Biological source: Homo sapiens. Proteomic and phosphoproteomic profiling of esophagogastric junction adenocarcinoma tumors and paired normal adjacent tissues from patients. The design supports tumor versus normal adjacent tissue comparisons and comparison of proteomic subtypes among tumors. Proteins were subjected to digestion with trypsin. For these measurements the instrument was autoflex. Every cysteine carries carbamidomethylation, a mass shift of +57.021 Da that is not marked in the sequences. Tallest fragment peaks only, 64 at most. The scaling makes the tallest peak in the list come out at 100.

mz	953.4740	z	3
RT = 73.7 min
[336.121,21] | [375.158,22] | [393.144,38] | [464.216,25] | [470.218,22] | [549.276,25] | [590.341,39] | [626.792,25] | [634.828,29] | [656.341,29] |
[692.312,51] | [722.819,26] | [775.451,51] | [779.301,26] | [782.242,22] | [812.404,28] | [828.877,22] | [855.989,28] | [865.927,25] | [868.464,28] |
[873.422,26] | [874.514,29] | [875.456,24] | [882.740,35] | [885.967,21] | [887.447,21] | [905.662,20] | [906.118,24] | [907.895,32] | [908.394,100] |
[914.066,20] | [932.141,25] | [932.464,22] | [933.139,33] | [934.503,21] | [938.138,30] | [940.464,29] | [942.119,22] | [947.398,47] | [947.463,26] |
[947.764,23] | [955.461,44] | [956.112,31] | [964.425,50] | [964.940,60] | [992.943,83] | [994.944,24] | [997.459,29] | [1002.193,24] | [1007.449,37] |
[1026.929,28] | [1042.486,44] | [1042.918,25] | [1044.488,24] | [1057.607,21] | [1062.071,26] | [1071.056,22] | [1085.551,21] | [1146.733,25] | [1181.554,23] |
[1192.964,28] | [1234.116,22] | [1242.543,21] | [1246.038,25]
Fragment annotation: {"775.451": "y7", "874.514": "y8", "1071.056": "y20(2+)", "875.456": "y25(3+)", "336.121": "b3", "393.144": "b4", "626.792": "b11(2+)", "692.312": "b12(2+)", "828.877": "b15(2+)", "907.895": "b17(2+)", "964.425": "b18(2+)", "992.943": "b19(2+)", "1042.486": "b20(2+)", "1062.071": "y20-H2O(2+)", "932.141": "precursor-CH4SO(3+)", "947.463": "precursor-H2O(3+)"}
Matches: {"M[Oxidation]STGPDIHHFIMGSEGTLGVITEATIK": "90%"}
Mods: oxidation on M1
Theoretical neutral mass: 2857.3990 Da
Precursor mass error: +0.4 ppm
Share of listed intensity explained: 29%
Backbone bonds with an ion: 11 of 26
Protein: Alkyldihydroxyacetonephosphate synthase, peroxisomal (AGPS, O00116)